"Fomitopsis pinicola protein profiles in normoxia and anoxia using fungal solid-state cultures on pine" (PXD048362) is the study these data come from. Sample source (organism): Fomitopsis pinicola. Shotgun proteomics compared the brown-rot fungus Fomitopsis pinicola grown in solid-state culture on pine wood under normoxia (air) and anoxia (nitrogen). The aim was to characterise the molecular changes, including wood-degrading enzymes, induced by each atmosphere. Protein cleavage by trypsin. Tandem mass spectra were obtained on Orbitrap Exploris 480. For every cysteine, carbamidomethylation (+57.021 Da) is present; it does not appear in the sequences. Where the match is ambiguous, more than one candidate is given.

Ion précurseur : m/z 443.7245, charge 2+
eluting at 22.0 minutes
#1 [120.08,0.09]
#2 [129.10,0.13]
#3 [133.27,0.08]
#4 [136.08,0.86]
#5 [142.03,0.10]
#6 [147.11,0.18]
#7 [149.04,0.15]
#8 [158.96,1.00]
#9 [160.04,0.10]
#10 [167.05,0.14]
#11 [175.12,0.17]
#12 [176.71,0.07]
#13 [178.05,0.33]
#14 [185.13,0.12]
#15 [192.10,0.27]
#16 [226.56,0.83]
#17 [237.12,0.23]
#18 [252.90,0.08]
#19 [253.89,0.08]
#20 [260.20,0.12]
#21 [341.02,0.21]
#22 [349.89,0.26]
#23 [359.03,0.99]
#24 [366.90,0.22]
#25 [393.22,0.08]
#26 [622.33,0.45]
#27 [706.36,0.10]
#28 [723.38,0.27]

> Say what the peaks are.
175.12 (y1+), 393.22 (y3+), 622.33 (y6+), 723.38 (y7+), 706.36 (y7-NH3+), 237.12 (a2+), 120.08 (imm F), 136.08 (imm Y)

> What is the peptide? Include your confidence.
1) YTGTAFAR - 0.95

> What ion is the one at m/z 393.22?
m/z 393.22, ion y3+, the last 3 residues (FAR), charge 1+.

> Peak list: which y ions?
y1, y3, y6 and y7.

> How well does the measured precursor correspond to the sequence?
The error is 0.0 ppm, given a calculated m/z of 443.7245.